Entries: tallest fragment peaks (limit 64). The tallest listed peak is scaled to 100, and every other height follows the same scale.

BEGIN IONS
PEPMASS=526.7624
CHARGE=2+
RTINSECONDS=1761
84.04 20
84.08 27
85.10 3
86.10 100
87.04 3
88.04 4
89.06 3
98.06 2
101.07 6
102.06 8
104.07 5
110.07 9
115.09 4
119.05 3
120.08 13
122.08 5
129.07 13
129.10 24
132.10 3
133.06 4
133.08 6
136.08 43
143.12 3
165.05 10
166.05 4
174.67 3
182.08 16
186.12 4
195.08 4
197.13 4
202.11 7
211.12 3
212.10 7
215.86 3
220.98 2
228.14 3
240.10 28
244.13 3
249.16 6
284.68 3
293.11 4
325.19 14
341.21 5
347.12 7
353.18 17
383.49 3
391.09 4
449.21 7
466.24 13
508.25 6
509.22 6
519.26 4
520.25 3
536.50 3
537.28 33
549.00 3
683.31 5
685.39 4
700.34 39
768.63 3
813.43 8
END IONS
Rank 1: (pyro)-QQIYARQY, very strong, 99%
Calculated monoisotopic mass: 1051.5087 Da | Mass error: +1.5 ppm | Backbone bonds with an ion: 5 of 7 | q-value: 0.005 | Species: Homo sapiens | Neutral mass: 1051.510 Da
Fragment ions: 84.04 is a1 | 86.10 is L/I immonium | 101.07 is Q immonium | 136.08 is Y immonium | 182.08 is y1 | 212.10 is a2 | 240.10 is b2 | 293.11 is y2-NH3 | 325.19 is a3 | 353.18 is b3 | 449.21 is y3-NH3 | 466.24 is y3 | 519.26 is y4-H2O | 520.25 is y4-NH3 | 537.28 is y4 | 683.31 is y5-NH3 | 700.34 is y5 | 813.43 is y6

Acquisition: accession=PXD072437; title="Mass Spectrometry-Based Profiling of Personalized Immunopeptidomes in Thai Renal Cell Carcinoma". Sample: Homo sapiens. Recorded for this sample: material: kidney tumour tissue; clinical group: renal cell carcinoma; extract: HLA class I immunopeptides (W6/32 immunoprecipitation); fraction: 11. Enzyme: none (no digestion step). Source instrument: Q Exactive HF.